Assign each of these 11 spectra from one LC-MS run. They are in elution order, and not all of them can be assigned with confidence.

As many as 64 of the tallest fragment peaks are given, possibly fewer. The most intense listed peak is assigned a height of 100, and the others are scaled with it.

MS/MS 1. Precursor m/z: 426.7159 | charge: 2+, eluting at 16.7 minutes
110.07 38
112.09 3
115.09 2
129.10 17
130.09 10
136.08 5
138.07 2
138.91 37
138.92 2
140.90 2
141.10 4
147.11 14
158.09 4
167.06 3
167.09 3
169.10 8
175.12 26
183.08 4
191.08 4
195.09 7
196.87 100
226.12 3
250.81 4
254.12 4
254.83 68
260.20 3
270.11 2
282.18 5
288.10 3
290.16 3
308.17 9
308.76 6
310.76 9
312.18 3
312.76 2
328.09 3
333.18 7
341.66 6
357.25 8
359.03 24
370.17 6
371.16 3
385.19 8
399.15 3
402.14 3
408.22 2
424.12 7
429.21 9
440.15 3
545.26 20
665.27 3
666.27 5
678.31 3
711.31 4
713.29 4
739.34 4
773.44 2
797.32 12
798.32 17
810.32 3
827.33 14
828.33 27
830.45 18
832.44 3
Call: LGHPDGEK
Estimated probability: 85%
Precursor mass error: +4.1 ppm; Precursor neutral mass: 851.417 Da
Annotation:
110.07 38 immonium H
112.09 3 ?
115.09 2 ?
129.10 17 y(1)-H2O
130.09 10 y(1)-NH3
136.08 5 ?
138.07 2 ?
138.91 37 ?
138.92 2 ?
140.90 2 ?
141.10 4 ?
147.11 14 y(1)
158.09 4 ?
167.06 3 ?
167.09 3 ?
169.10 8 ?
175.12 26 ?
183.08 4 ?
191.08 4 ?
195.09 7 ?
196.87 100 ?
226.12 3 ?
250.81 4 ?
254.12 4 ?
254.83 68 ?
260.20 3 ?
270.11 2 ?
282.18 5 ?
288.10 3 ?
290.16 3 b(3)-H2O
308.17 9 b(3)
308.76 6 ?
310.76 9 ?
312.18 3 ?
312.76 2 ?
328.09 3 ?
333.18 7 y(3)
341.66 6 y(6)++
357.25 8 ?
359.03 24 ?
370.17 6 y(7)++
371.16 3 ?
385.19 8 ?
399.15 3 ?
402.14 3 ?
408.22 2 ?
424.12 7 ?
429.21 9 ?
440.15 3 ?
545.26 20 y(5)
665.27 3 ?
666.27 5 ?
678.31 3 ?
711.31 4 ?
713.29 4 ?
739.34 4 y(7)
773.44 2 ?
797.32 12 ?
798.32 17 ?
810.32 3 ?
827.33 14 ?
828.33 27 ?
830.45 18 ?
832.44 3 ?

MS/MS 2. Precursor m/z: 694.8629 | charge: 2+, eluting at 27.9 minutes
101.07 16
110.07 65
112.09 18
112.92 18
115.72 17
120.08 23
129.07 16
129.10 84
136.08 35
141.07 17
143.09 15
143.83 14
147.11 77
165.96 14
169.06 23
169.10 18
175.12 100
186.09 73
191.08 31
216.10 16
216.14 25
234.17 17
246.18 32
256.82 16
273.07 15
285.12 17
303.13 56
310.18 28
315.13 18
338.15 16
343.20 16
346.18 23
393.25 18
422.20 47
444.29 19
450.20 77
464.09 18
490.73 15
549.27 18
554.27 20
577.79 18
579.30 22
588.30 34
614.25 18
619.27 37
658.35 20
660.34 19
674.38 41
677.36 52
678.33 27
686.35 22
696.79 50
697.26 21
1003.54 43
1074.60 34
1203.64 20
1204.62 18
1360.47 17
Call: unknown
Precursor neutral mass: 1387.711 Da

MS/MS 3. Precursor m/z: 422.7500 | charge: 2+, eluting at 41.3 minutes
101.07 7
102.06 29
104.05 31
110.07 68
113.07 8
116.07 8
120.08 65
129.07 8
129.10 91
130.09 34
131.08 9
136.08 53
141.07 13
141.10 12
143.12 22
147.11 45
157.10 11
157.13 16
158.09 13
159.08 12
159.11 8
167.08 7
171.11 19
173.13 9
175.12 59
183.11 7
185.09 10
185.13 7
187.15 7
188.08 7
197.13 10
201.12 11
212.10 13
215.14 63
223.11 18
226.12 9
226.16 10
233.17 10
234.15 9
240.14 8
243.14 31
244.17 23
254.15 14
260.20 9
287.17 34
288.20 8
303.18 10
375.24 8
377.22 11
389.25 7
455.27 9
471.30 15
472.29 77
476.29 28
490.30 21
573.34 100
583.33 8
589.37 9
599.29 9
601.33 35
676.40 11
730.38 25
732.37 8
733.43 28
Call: GTLPSTLR
Estimated probability: 95%
Precursor mass error: +4.8 ppm; Precursor neutral mass: 843.485 Da
Annotation:
101.07 7 ?
102.06 29 ?
104.05 31 ?
110.07 68 ?
113.07 8 ?
116.07 8 ?
120.08 65 ?
129.07 8 ?
129.10 91 ?
130.09 34 ?
131.08 9 a(2)
136.08 53 ?
141.07 13 b(2)-H2O
141.10 12 ?
143.12 22 ?
147.11 45 ?
157.10 11 ?
157.13 16 ?
158.09 13 y(1)-NH3
159.08 12 b(2)
159.11 8 ?
167.08 7 ?
171.11 19 ?
173.13 9 ?
175.12 59 y(1)
183.11 7 ?
185.09 10 ?
185.13 7 ?
187.15 7 ?
188.08 7 ?
197.13 10 ?
201.12 11 ?
212.10 13 ?
215.14 63 ?
223.11 18 ?
226.12 9 ?
226.16 10 ?
233.17 10 ?
234.15 9 ?
240.14 8 ?
243.14 31 ?
244.17 23 a(3)
254.15 14 b(3)-H2O
260.20 9 ?
287.17 34 y(5)++
288.20 8 y(2)
303.18 10 ?
375.24 8 ?
377.22 11 ?
389.25 7 y(3)
455.27 9 ?
471.30 15 ?
472.29 77 ?
476.29 28 y(4)
490.30 21 ?
573.34 100 y(5)
583.33 8 ?
589.37 9 ?
599.29 9 ?
601.33 35 ?
676.40 11 ?
730.38 25 ?
732.37 8 ?
733.43 28 ?

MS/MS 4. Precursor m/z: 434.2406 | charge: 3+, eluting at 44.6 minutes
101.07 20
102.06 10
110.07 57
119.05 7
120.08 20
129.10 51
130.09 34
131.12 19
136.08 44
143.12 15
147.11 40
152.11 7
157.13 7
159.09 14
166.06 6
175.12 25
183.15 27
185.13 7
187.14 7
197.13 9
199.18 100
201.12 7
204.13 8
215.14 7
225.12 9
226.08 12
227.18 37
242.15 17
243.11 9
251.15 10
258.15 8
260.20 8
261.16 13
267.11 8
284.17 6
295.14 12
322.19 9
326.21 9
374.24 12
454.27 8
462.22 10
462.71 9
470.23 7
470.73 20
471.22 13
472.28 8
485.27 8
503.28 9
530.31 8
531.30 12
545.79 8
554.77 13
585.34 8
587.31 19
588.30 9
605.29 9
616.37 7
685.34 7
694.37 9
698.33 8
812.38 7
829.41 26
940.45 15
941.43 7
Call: QLTPC(cam)VVELGGK
Estimated probability: 80%
Precursor neutral mass: 1299.700 Da
Annotation:
101.07 20 a(1)
102.06 10 immonium E
110.07 57 ?
119.05 7 ?
120.08 20 ?
129.10 51 y(1)-H2O
130.09 34 y(1)-NH3
131.12 19 ?
136.08 44 ?
143.12 15 ?
147.11 40 y(1)
152.11 7 ?
157.13 7 ?
159.09 14 ?
166.06 6 ?
175.12 25 ?
183.15 27 ?
185.13 7 ?
187.14 7 ?
197.13 9 ?
199.18 100 ?
201.12 7 ?
204.13 8 y(2)
215.14 7 ?
225.12 9 b(2)-NH3
226.08 12 ?
227.18 37 ?
242.15 17 b(2)
243.11 9 ?
251.15 10 ?
258.15 8 ?
260.20 8 ?
261.16 13 y(3)
267.11 8 ?
284.17 6 ?
295.14 12 ?
322.19 9 ?
326.21 9 ?
374.24 12 y(4)
454.27 8 ?
462.22 10 ?
462.71 9 ?
470.23 7 ?
470.73 20 ?
471.22 13 ?
472.28 8 ?
485.27 8 y(5)-H2O
503.28 9 y(5)
530.31 8 ?
531.30 12 ?
545.79 8 ?
554.77 13 ?
585.34 8 ?
587.31 19 ?
588.30 9 ?
605.29 9 ?
616.37 7 ?
685.34 7 ?
694.37 9 ?
698.33 8 ?
812.38 7 ?
829.41 26 ?
940.45 15 ?
941.43 7 ?

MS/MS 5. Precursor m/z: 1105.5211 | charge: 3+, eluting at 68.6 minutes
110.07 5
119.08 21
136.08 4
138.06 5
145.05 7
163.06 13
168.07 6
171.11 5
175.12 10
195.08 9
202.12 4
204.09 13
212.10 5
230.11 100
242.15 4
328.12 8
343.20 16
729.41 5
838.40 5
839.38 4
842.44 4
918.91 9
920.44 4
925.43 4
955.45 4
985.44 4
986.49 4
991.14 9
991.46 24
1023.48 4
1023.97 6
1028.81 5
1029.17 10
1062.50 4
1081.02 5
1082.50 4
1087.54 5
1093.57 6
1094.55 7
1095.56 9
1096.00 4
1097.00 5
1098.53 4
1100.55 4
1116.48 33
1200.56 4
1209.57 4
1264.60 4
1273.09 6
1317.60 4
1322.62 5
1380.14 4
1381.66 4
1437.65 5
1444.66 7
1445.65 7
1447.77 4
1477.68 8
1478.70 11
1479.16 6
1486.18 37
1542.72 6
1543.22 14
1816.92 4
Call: no confident match
Precursor neutral mass: 3313.541 Da

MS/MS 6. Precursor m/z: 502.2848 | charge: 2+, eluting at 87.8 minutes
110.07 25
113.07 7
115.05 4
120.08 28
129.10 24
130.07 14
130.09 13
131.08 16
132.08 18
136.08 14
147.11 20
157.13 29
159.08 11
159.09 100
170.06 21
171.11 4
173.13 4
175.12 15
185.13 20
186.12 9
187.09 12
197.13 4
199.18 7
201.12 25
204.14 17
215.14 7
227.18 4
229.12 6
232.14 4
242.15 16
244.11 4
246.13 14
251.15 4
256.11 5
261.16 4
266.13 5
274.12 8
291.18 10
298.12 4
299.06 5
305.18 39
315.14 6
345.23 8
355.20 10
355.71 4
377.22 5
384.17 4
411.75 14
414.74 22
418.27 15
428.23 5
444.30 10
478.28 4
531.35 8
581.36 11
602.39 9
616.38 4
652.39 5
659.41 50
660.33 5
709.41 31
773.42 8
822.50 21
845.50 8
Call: ASWGALITGK
Estimated probability: 90%
Precursor mass error: +5.2 ppm; Precursor neutral mass: 1002.555 Da
Annotation:
110.07 25 ?
113.07 7 ?
115.05 4 ?
120.08 28 ?
129.10 24 y(1)-H2O
130.07 14 ?
130.09 13 y(1)-NH3
131.08 16 a(2)
132.08 18 ?
136.08 14 ?
147.11 20 y(1)
157.13 29 ?
159.08 11 b(2)
159.09 100 immonium W
170.06 21 ?
171.11 4 ?
173.13 4 ?
175.12 15 ?
185.13 20 ?
186.12 9 y(2)-H2O
187.09 12 ?
197.13 4 ?
199.18 7 ?
201.12 25 ?
204.14 17 y(2)
215.14 7 ?
227.18 4 ?
229.12 6 ?
232.14 4 ?
242.15 16 internal GAL
244.11 4 ?
246.13 14 ?
251.15 4 ?
256.11 5 ?
261.16 4 ?
266.13 5 ?
274.12 8 ?
291.18 10 ?
298.12 4 ?
299.06 5 ?
305.18 39 y(3)
315.14 6 internal WGA
345.23 8 ?
355.20 10 ?
355.71 4 ?
377.22 5 ?
384.17 4 b(4)-H2O
411.75 14 ?
414.74 22 y(8)-NH3++
418.27 15 y(4)
428.23 5 internal WGAL
444.30 10 ?
478.28 4 ?
531.35 8 y(5)
581.36 11 ?
602.39 9 y(6)
616.38 4 ?
652.39 5 ?
659.41 50 y(7)
660.33 5 ?
709.41 31 ?
773.42 8 ?
822.50 21 ?
845.50 8 y(8)

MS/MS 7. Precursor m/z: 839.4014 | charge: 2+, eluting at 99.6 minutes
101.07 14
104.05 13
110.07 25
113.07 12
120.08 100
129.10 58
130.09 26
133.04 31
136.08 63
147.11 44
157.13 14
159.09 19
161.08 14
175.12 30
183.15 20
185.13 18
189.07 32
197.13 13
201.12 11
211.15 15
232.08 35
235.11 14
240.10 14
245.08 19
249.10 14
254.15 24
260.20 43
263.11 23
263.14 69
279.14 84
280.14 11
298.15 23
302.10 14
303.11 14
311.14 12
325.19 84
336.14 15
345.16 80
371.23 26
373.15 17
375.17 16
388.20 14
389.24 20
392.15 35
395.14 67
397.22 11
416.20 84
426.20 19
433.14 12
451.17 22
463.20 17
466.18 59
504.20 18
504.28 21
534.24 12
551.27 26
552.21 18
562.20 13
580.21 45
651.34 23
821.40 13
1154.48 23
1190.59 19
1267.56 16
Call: no peptide assigned
Precursor neutral mass: 1676.788 Da

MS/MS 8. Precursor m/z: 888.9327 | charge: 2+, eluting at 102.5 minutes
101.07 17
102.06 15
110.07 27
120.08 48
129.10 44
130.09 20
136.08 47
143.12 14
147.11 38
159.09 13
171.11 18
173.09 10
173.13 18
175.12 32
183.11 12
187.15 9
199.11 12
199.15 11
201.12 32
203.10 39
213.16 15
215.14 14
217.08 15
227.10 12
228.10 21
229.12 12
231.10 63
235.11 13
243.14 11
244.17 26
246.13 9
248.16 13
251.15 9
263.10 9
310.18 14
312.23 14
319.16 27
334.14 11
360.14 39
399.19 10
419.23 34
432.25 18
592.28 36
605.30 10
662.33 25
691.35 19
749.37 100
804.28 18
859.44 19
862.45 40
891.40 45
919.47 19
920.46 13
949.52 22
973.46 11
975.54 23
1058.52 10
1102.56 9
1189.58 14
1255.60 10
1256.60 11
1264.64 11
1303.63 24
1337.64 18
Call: TEELNGNVDIVC(cam)IGDK isolated at M+1
Estimated probability: 90%
Precursor neutral mass: 1775.851 Da (M+1 peak)
Annotation:
101.07 17 ?
102.06 15 immonium E
110.07 27 ?
120.08 48 ?
129.10 44 y(1)-H2O
130.09 20 y(1)-NH3
136.08 47 ?
143.12 14 ?
147.11 38 y(1)
159.09 13 ?
171.11 18 ?
173.09 10 ?
173.13 18 ?
175.12 32 ?
183.11 12 ?
187.15 9 ?
199.11 12 ?
199.15 11 ?
201.12 32 ?
203.10 39 a(2)
213.16 15 ?
215.14 14 ?
217.08 15 ?
227.10 12 ?
228.10 21 ?
229.12 12 ?
231.10 63 b(2)
235.11 13 ?
243.14 11 ?
244.17 26 ?
246.13 9 ?
248.16 13 ?
251.15 9 ?
263.10 9 ?
310.18 14 ?
312.23 14 ?
319.16 27 y(3)
334.14 11 ?
360.14 39 b(3)
399.19 10 ?
419.23 34 ?
432.25 18 y(4)
592.28 36 y(5)
605.30 10 ?
662.33 25 ?
691.35 19 y(6)
749.37 100 ?
804.28 18 ?
859.44 19 ?
862.45 40 ?
891.40 45 ?
919.47 19 y(8)
920.46 13 ?
949.52 22 ?
973.46 11 ?
975.54 23 ?
1058.52 10 ?
1102.56 9 ?
1189.58 14 y(11)
1255.60 10 ?
1256.60 11 ?
1264.64 11 ?
1303.63 24 y(12)
1337.64 18 ?

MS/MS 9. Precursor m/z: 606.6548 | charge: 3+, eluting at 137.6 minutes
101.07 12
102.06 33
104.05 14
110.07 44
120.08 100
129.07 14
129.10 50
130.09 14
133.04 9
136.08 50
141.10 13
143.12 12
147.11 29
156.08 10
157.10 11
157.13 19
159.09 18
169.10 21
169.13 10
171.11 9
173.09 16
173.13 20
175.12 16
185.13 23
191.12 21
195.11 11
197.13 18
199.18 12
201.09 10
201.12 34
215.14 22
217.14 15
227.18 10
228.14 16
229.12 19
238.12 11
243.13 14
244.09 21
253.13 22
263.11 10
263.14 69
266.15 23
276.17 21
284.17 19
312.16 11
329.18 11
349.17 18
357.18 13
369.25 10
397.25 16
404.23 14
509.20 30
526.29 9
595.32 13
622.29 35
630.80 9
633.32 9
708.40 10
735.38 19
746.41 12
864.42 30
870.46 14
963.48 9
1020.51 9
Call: LPSVETLGSVNVIC(cam)SDK
Estimated probability: 85%
Precursor mass error: +10.2 ppm; Precursor neutral mass: 1816.943 Da
Annotation:
101.07 12 ?
102.06 33 immonium E
104.05 14 ?
110.07 44 ?
120.08 100 ?
129.07 14 ?
129.10 50 y(1)-H2O
130.09 14 y(1)-NH3
133.04 9 immonium C(cam)
136.08 50 ?
141.10 13 ?
143.12 12 ?
147.11 29 y(1)
156.08 10 ?
157.10 11 ?
157.13 19 ?
159.09 18 ?
169.10 21 ?
169.13 10 ?
171.11 9 ?
173.09 16 ?
173.13 20 ?
175.12 16 ?
185.13 23 ?
191.12 21 ?
195.11 11 ?
197.13 18 ?
199.18 12 ?
201.09 10 ?
201.12 34 ?
215.14 22 ?
217.14 15 ?
227.18 10 ?
228.14 16 ?
229.12 19 ?
238.12 11 ?
243.13 14 ?
244.09 21 ?
253.13 22 ?
263.11 10 ?
263.14 69 ?
266.15 23 ?
276.17 21 ?
284.17 19 ?
312.16 11 ?
329.18 11 ?
349.17 18 y(3)
357.18 13 ?
369.25 10 a(4)
397.25 16 b(4)
404.23 14 ?
509.20 30 y(4)
526.29 9 b(5)
595.32 13 ?
622.29 35 y(5)
630.80 9 ?
633.32 9 ?
708.40 10 ?
735.38 19 ?
746.41 12 ?
864.42 30 ?
870.46 14 ?
963.48 9 ?
1020.51 9 ?

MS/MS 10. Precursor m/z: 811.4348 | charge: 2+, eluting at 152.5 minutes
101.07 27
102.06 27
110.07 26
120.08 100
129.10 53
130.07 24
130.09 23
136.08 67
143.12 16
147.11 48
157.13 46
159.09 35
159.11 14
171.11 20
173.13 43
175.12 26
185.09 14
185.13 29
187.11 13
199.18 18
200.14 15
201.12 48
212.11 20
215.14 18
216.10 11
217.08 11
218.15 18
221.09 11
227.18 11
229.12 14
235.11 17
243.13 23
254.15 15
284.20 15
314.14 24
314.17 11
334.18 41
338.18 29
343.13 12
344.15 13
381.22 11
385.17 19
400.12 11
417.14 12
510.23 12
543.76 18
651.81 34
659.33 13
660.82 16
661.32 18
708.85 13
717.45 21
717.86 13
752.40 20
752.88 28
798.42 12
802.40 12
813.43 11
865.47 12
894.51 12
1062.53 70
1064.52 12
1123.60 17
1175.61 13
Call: YGLLLPNILDGDYR
Estimated probability: 80%
Precursor neutral mass: 1620.855 Da
Annotation:
101.07 27 ?
102.06 27 ?
110.07 26 ?
120.08 100 ?
129.10 53 ?
130.07 24 ?
130.09 23 ?
136.08 67 immonium Y
143.12 16 ?
147.11 48 ?
157.13 46 ?
159.09 35 ?
159.11 14 ?
171.11 20 ?
173.13 43 ?
175.12 26 y(1)
185.09 14 ?
185.13 29 ?
187.11 13 ?
199.18 18 ?
200.14 15 ?
201.12 48 ?
212.11 20 ?
215.14 18 ?
216.10 11 ?
217.08 11 ?
218.15 18 ?
221.09 11 b(2)
227.18 11 ?
229.12 14 ?
235.11 17 ?
243.13 23 ?
254.15 15 ?
284.20 15 ?
314.14 24 ?
314.17 11 ?
334.18 41 b(3)
338.18 29 y(2)
343.13 12 ?
344.15 13 ?
381.22 11 ?
385.17 19 ?
400.12 11 ?
417.14 12 ?
510.23 12 y(4)
543.76 18 ?
651.81 34 ?
659.33 13 ?
660.82 16 ?
661.32 18 ?
708.85 13 ?
717.45 21 ?
717.86 13 ?
752.40 20 ?
752.88 28 ?
798.42 12 ?
802.40 12 ?
813.43 11 ?
865.47 12 ?
894.51 12 ?
1062.53 70 y(9)
1064.52 12 ?
1123.60 17 ?
1175.61 13 y(10)

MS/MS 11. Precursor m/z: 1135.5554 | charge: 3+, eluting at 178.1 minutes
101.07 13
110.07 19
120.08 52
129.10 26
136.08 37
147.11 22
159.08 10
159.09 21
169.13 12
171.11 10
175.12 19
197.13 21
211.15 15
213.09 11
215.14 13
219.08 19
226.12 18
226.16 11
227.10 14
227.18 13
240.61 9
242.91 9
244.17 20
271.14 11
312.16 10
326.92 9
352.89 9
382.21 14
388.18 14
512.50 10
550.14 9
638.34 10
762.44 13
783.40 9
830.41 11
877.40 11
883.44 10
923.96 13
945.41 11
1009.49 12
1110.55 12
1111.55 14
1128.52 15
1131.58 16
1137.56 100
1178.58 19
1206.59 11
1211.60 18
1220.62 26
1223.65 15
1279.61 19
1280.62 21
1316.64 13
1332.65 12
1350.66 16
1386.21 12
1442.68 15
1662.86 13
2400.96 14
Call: unknown
Precursor neutral mass: 3403.644 Da

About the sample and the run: Derived from Candida albicans. Digestion of the proteins employed trypsin. MS instrument: LTQ Orbitrap Elite | fragmentation: HCD.